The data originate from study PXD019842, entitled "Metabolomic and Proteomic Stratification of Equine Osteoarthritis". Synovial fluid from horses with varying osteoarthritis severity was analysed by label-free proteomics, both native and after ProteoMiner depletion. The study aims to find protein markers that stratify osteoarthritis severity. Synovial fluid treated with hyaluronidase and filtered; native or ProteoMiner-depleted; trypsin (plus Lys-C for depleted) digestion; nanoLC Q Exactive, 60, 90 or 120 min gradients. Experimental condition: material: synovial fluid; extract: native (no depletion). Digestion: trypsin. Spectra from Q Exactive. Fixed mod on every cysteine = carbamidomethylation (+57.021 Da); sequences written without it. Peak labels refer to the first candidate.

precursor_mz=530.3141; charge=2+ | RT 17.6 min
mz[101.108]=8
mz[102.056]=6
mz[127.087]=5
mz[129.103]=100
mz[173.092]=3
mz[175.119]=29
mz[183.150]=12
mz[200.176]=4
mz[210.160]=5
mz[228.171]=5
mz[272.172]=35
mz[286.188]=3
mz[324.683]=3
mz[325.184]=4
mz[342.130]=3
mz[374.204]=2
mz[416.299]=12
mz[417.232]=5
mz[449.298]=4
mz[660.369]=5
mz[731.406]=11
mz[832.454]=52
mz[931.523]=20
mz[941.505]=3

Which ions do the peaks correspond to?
{"175.119": "y1", "416.299": "y3", "660.369": "y5", "731.406": "y6", "832.454": "y7", "931.523": "y8", "228.171": "b2", "286.188": "y2-NH3", "210.160": "b2-H2O", "101.108": "a1", "200.176": "a2", "173.092": "int TA", "102.056": "immonium E"}

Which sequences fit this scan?
KVTAEDLKR
Confidence: high, 99%

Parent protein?
Interleukin-1 receptor accessory protein (IL1RAP, F7AWQ9), residues 337 to 345.